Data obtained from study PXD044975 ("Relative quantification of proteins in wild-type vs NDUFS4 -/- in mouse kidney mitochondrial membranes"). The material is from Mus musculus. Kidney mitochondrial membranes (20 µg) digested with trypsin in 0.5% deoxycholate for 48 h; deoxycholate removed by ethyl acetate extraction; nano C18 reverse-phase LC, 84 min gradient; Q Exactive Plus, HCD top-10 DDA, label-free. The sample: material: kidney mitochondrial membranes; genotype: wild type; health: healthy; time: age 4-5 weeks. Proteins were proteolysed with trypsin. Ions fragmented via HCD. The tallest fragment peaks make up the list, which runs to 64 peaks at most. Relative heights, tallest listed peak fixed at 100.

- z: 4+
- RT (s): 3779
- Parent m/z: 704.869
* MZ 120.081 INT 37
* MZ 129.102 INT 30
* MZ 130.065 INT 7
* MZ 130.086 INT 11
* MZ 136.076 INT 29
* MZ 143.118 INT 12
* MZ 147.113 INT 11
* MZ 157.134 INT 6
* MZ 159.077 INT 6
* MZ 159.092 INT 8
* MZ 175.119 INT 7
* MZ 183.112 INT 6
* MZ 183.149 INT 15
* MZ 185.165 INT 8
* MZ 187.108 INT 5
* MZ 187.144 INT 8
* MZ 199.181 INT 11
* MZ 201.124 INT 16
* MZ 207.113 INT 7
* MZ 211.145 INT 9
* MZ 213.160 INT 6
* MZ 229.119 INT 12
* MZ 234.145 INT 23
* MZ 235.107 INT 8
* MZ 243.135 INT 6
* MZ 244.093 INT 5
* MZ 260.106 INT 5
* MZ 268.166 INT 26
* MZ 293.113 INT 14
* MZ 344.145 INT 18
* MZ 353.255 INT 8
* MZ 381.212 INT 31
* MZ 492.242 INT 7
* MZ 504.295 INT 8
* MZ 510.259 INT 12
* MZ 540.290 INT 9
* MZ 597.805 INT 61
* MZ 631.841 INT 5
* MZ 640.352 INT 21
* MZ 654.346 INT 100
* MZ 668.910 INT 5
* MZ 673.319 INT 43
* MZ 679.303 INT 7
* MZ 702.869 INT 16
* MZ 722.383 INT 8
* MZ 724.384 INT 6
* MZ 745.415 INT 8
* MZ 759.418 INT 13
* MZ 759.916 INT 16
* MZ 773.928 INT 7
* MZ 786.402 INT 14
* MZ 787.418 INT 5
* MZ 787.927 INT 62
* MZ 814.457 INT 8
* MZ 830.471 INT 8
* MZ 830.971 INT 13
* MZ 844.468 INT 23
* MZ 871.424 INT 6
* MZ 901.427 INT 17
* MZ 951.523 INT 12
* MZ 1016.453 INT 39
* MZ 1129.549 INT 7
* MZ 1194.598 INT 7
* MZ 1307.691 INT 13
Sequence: AYIRPGGVHQDLPLGLLDDIYEFSK (prob. 0.99)
Calculated monoisotopic mass: 2815.4545 Da | Bond coverage: 19 of 24 | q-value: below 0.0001 | Taxon: Mus musculus | Precursor neutral mass: 2815.447 Da | Residues the ladder does not order: A1-Y2, I3-R4, P5-V8
Matched peaks:
y1	147.113
y2	234.145
y3	381.212
y4	510.259
y5	673.319
y6	786.402
y7	901.427
y8	1016.453
y9	1129.549
b2	235.107
b4	504.295
b8	814.457
b9	951.523
b10(2+)	540.290
b11	1194.598
b11(2+)	597.805
b12	1307.691
b12(2+)	654.346
b13(2+)	702.869
b14(2+)	759.418
b15(2+)	787.927
b16(2+)	844.468
y1-H2O	129.102
y1-NH3	130.086
y4-H2O	492.242
b6-H2O	640.352
a2	207.113
int LP-CO	183.149
int DL-CO	201.124
int LP	211.145
int DL	229.119
int QD	244.093
int PLG	268.166
int YE	293.113
int LDD	344.145
Imm-F	120.081
Imm-Y	136.076
b14(2+) 13C	759.916